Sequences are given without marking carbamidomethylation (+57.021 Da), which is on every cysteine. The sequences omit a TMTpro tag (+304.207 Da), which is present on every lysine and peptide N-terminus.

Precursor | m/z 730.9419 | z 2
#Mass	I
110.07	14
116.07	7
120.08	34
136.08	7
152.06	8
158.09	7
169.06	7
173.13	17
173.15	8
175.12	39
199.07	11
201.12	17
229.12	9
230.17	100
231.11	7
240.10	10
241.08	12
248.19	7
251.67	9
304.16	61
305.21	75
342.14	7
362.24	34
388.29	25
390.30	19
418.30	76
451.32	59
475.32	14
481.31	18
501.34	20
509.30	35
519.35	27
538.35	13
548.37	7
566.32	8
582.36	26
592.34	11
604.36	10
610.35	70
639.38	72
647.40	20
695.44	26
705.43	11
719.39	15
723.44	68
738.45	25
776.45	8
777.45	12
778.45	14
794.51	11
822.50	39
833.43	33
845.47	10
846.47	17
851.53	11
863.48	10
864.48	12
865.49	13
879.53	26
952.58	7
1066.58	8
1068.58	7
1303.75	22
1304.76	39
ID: GFTLVGMK 99%
Mods: only the fixed ones
Formula: C55[13C]14H115N11[15N]4O16S
Calculated monoisotopic mass: 1459.8718 Da
Precursor mass error: -1.7 ppm
Backbone bonds with an ion: 7 of 7
Protein match: Nucleoside diphosphate kinase, mitochondrial (NME4, O00746)
Residues: 65-72
Measured neutral mass: 1459.869 Da
Order not fixed by the main ion series: none
Annotation: 120.08 = immonium F | 305.21 = whole tag | 362.24 = b1 | 451.32 = y1 | 481.31 = a2 | 509.30 = b2 | 582.36 = y2 | 592.34 = b3-18 | 610.35 = b3 | 639.38 = y3 | 695.44 = a4 | 705.43 = b4-18 | 723.44 = b4 | 738.45 = y4 | 794.51 = a5 | 822.50 = b5 | 851.53 = y5 | 879.53 = b6 | 952.58 = y6

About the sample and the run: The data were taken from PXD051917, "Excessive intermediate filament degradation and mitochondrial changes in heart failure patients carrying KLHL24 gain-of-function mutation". Derived from Homo sapiens. Proteins were subjected to digestion with trypsin. Instrument used: Orbitrap Exploris 480. Fragmentation used: HCD.